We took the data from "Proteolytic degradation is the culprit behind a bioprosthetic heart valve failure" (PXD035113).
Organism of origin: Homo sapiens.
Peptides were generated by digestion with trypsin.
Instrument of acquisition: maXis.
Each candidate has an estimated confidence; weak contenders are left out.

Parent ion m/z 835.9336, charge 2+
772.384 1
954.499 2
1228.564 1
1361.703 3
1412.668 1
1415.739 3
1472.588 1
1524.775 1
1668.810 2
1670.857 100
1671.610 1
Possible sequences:
1. KQTAC[Carbamidomethyl]KPEIAYAYK (0.60)
Precursor neutral mass: 1669.853 Da
Fragment assignments:
- 954.50: y8
- 1361.70: b12
- 1524.78: b13 +Y
- 1670.86: p